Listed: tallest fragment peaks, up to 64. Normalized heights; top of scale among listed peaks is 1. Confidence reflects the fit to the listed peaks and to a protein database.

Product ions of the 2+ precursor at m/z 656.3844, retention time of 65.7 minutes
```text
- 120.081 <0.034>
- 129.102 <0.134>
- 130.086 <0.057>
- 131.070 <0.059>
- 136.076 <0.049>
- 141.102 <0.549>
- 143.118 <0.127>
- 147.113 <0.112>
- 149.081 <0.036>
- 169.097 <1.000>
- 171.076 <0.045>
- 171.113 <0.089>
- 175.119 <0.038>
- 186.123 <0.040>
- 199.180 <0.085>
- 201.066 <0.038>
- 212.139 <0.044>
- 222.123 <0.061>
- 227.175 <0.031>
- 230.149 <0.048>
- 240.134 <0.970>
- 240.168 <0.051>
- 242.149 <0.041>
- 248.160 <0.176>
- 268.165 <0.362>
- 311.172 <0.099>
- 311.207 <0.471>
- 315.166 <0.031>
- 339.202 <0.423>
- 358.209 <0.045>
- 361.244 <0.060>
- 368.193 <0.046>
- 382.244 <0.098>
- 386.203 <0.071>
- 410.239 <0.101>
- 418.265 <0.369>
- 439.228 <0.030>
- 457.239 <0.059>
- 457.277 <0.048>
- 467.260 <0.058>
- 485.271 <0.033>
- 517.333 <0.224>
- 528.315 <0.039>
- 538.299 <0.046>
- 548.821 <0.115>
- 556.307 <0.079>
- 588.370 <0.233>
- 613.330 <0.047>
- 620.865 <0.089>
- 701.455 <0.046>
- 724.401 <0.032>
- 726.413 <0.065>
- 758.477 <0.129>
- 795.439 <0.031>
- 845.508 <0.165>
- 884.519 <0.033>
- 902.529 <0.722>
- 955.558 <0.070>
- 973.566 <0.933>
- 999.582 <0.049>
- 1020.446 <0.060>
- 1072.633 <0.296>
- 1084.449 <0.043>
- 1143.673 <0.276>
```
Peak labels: 169.097: b2 | 240.134: b3 | 973.566: y11 | 902.529: y10 | 141.102: a2 | 311.207: a4 | 339.202: b4 | 418.265: y4 | 268.165: internal PAV | 1072.633: y12 | 1143.673: y13 | 588.370: y6 | 517.333: y5 | 248.160: y2 | 845.508: y9 | 129.102: y1-H2O | 758.477: y8 | 143.118: internal AV-CO | 147.113: y1 | 410.239: b5 | 382.244: a5 | 620.865: y14^2 | 171.113: internal AV | 955.558: y11-H2O | 222.123: b3-H2O | 361.244: y3 | 467.260: b6 | 130.086: y1-NH3 | 230.149: y2-H2O | 701.455: y7 | 212.139: a3 | 242.149: internal AVA | 884.519: y10-H2O | 724.401: b9 | 315.166: internal VAGS | 795.439: b10
Call: APAVAGSGIAVGLTK - confident
PTMs: none | Formula: C58H102N16O18 | Explained intensity: 85% | Backbone bonds with an ion: 14 of 14 | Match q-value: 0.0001 | Protein: 60S ribosomal protein L36 (AXG93_2839s1360, A0A176VE10) | Protein positions: 2-16 | Taxon: Marchantia polymorpha

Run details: Species sampled: Marchantia polymorpha. Proteolysis was carried out with trypsin. Setup: Orbitrap Exploris 480, HCD.